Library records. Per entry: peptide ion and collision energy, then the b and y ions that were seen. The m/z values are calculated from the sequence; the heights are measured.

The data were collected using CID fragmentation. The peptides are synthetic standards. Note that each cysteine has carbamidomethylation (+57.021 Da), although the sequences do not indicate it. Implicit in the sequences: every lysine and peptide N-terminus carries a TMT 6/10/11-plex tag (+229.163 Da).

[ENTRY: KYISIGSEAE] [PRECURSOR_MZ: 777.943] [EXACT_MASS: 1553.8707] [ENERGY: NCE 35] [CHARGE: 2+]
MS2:
492.194	200 (y5)
532.349	2300 (b5²⁺)
560.860	2100 (b6²⁺)
587.428	900 (b1)
604.376	2300 (b7²⁺)
605.278	1600 (y6)
668.897	9399 (b8²⁺)
692.310	500 (y7)
704.416	10000 (b9²⁺)
750.491	1200 (b2)
805.394	100 (y8)
863.576	1600 (b3)
950.608	1200 (b4)
968.457	100 (y9)
1063.692	900 (b5)
1120.713	400 (b6)
1207.745	300 (b7)
1336.788	100 (b8)

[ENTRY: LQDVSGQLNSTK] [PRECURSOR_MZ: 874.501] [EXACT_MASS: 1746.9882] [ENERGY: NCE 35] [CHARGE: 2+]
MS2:
343.254	1100 (b1)
376.276	1801 (y1)
471.313	1100 (b2)
477.323	900 (y2)
488.785	300 (y7²⁺)
564.355	1500 (y3)
586.340	10000 (b3)
678.398	2200 (y4)
685.408	2600 (b4)
703.378	200 (y11²⁺)
772.440	1400 (b5)
791.482	1700 (y5)
829.462	900 (b6)
919.541	500 (y6)
957.520	2000 (b7)
976.562	2000 (y7)
1063.594	4500 (y8)
1070.604	1400 (b8)
1162.663	7998 (y9)
1184.647	1300 (b9)
1271.679	600 (b10)
1277.690	1700 (y10)
1372.727	900 (b11)
1405.748	1600 (y11)

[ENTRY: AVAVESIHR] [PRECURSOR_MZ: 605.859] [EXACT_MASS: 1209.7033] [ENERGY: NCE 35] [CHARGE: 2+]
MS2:
175.119	1300 (y1)
301.207	3899 (b1)
312.178	500 (y2)
370.706	300 (y6²⁺)
400.276	3799 (b2)
406.225	100 (y7²⁺)
425.262	600 (y3)
455.759	500 (y8²⁺)
471.313	3201 (b3)
512.294	10000 (y4)
518.803	1600 (b8²⁺)
570.381	4600 (b4)
641.337	1700 (y5)
699.424	7500 (b5)
740.405	2400 (y6)
786.456	3501 (b6)
811.442	5400 (y7)
899.540	3401 (b7)
910.510	4299 (y8)
1036.599	3501 (b8)

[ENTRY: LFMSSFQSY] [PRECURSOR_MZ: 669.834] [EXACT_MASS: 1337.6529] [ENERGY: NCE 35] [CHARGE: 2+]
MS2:
269.113	4230 (y2)
343.254	385 (b1)
397.172	1154 (y3)
490.323	1154 (b2)
544.240	769 (y4)
621.363	2308 (b3)
631.272	769 (y5)
708.395	1539 (b4)
718.304	1154 (y6)
795.427	2692 (b5)
849.345	769 (y7)
942.496	4615 (b6)
996.413	385 (y8)
1070.554	10000 (b7)
1157.586	769 (b8)

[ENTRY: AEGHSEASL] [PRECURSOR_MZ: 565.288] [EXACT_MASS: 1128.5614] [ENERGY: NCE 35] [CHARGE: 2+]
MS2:
219.134	200 (y2)
290.171	200 (y3)
312.669	200 (b4²⁺)
322.156	100 (y6²⁺)
356.185	700 (b5²⁺)
415.188	100 (y8²⁺)
419.214	100 (y4)
420.706	4399 (b6²⁺)
430.250	400 (b2)
456.225	10000 (b7²⁺)
487.271	600 (b3)
499.741	5098 (b8²⁺)
506.246	400 (y5)
624.330	1300 (b4)
643.305	100 (y6)
700.326	100 (y7)
711.362	500 (b5)
840.405	400 (b6)
911.442	300 (b7)

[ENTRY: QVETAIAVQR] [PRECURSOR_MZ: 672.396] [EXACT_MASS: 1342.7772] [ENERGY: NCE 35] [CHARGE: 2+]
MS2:
303.178	400 (y2)
329.206	600 (y6²⁺)
358.229	5098 (b1)
379.730	400 (y7²⁺)
402.246	600 (y3)
457.297	2900 (b2)
473.283	1801 (y4)
586.367	4700 (y5)
657.404	1801 (y6)
687.387	1500 (b4)
758.425	10000 (b5)
871.509	4199 (b6)
887.495	4900 (y8)
942.546	5000 (b7)
986.563	6802 (y9)
1041.614	2900 (b8)
1169.673	2200 (b9)

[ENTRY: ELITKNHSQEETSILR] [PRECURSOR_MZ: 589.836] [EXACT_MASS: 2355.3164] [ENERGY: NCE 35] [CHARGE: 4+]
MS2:
175.119	286 (y1)
288.203	571 (y2)
359.213	286 (b1)
401.287	571 (y3)
432.268	4856 (b7³⁺)
438.553	571 (y11³⁺)
461.278	10000 (b8³⁺)
472.297	1143 (b2)
488.319	3142 (y4)
503.965	5713 (b9³⁺)
522.347	2000 (b5²⁺)
531.775	1714 (y9²⁺)
546.979	7427 (b10³⁺)
557.639	857 (y12³⁺)
579.368	4856 (b6²⁺)
600.304	571 (y10²⁺)
623.675	857 (b12³⁺)
647.898	7715 (b7²⁺)
652.686	857 (b13³⁺)
657.326	286 (y11²⁺)
666.711	286 (y15³⁺)
686.429	571 (b4)
691.414	2856 (b8²⁺)
718.409	4285 (y6)
728.076	2571 (b15³⁺)
755.443	571 (b9²⁺)
847.452	6001 (y7)
975.511	2856 (y8)
1062.543	1143 (y9)

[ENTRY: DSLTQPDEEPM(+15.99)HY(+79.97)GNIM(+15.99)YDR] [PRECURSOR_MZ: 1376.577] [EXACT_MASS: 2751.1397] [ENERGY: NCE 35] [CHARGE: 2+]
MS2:
432.229	400 (b2)
453.209	200 (y3)
545.313	900 (b3)
600.245	500 (y4)
646.361	1400 (b4)
713.329	300 (y5)
774.419	6401 (b5)
827.372	100 (y6)
871.472	300 (b6)
884.393	700 (y7)
986.499	10000 (b7)
989.871	300 (y15²⁺)
1076.958	200 (b16²⁺)
1104.424	300 (y17²⁺)
1115.542	2700 (b8)
1127.423	800 (y8)
1160.966	100 (y18²⁺)
1204.482	3999 (y19²⁺)
1232.008	300 (b18²⁺)
1244.584	6201 (b9)
1264.482	7500 (y9)
1289.521	500 (b19²⁺)
1341.637	200 (b10)
1411.517	700 (y10)
1488.673	300 (b11)
1508.570	2900 (y11)
1625.731	700 (b12)
1637.612	300 (y12)
1766.655	1100 (y13)
1868.761	400 (b13)
1881.682	900 (y14)
1978.735	2000 (y15)